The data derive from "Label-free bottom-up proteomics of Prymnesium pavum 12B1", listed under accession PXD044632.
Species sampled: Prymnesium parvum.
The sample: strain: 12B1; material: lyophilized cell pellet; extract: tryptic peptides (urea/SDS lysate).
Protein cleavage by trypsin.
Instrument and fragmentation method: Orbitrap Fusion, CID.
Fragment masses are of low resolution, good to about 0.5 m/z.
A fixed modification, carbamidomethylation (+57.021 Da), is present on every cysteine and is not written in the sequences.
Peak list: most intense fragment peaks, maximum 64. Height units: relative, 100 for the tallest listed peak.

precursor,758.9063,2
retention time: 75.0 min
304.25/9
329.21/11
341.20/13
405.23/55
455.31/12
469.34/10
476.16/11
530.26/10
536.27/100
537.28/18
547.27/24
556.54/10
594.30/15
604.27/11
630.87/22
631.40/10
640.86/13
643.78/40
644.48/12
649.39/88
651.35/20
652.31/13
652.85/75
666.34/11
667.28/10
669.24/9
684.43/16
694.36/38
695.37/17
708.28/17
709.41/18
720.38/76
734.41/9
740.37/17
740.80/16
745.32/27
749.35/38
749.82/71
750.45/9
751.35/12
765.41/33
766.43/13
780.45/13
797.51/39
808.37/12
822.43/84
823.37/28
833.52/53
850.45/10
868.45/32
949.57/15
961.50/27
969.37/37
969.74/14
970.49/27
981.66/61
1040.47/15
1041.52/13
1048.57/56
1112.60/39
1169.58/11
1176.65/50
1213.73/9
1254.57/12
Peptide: VLQQSQIALMTER
Est. probability: 99%
Elemental formula: C64H113N19O21S
Error: -6.5 ppm
Bond coverage: 11 of 12
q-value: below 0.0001
Protein match: PCI domain-containing protein (AB1Y20_021161, A0AB34JKR1)
Organism: Prymnesium parvum
Observed mass: 1515.798 Da
Fragment annotation:
y2: 304.25
b3: 341.20
y3: 405.23
b4: 469.34
y4: 536.27
y4 13C: 537.28
y5: 649.39
y11++: 652.85
b6-H2O: 666.34
b6: 684.43
y12++: 709.41
y6: 720.38
prec-H2O++: 749.82
b7-NH3: 780.45
b7: 797.51
y7: 833.52
b8-H2O: 850.45
b8: 868.45
y8: 961.50
b9: 981.66
y9: 1048.57
b10: 1112.60
y10: 1176.65
b11: 1213.73